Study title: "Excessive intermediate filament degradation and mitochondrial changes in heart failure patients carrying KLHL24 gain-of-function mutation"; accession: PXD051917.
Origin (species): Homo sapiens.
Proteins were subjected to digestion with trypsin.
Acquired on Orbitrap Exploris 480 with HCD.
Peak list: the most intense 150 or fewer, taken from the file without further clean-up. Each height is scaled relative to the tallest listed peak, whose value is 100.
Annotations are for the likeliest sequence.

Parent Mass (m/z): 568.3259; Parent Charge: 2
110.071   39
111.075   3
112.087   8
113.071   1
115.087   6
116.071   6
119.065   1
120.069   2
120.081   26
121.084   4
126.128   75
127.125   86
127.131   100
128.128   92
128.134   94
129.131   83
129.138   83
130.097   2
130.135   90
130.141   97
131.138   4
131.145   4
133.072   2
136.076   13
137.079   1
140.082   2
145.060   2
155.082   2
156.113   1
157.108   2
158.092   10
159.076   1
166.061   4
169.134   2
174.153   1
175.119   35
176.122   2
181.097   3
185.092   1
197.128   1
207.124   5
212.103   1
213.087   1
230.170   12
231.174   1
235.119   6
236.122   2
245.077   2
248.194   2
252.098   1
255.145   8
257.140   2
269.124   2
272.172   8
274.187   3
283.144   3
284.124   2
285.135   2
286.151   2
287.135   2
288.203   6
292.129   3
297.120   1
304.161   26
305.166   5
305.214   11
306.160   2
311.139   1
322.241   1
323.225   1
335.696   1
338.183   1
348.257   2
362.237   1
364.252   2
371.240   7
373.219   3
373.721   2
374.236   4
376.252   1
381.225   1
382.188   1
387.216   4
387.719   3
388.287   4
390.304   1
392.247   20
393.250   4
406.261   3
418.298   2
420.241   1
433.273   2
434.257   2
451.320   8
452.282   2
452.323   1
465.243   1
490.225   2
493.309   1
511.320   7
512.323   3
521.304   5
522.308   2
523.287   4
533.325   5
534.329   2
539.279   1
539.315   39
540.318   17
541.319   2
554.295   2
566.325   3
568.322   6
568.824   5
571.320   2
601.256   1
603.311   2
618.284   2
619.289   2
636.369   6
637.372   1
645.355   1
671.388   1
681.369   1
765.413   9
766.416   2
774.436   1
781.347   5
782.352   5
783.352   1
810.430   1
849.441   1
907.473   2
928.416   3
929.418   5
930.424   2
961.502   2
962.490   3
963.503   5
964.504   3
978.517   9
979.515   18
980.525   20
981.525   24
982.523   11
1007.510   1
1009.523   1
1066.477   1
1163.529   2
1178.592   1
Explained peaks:
ion	m/z
tag reporter	127.131
tag reporter	130.141
tag reporter	128.134
tag reporter	128.128
tag reporter	130.135
tag reporter	127.125
tag reporter	129.131
tag reporter	129.138
tag reporter	126.128
y1	175.119
b1	392.247
cleaved tag	305.214
y1-17	158.092
b4	765.413
y2	272.172
y2-17	255.145
imm(R-17)	112.087
y3	371.240
b3	636.369
tag reporter	131.145
tag reporter	131.138
b2	523.287
b1 isotope	393.250
y1 isotope	176.122
b4 isotope	766.416
y1-18	157.108
a1	364.252
b3 isotope	637.372
Putative peptide: (tmtpro)-SMLEVPR - almost certain
Modifications: a TMTpro tag on the N-terminus
Chemical formula: C43[13C]7H87N11[15N]2O14S
Monoisotopic mass: 1134.6392 Da
Error: -1.7 ppm
Explained intensity: 65%
Cleavages seen: 6 of 6
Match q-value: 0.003
Measured neutral mass: 1134.637 Da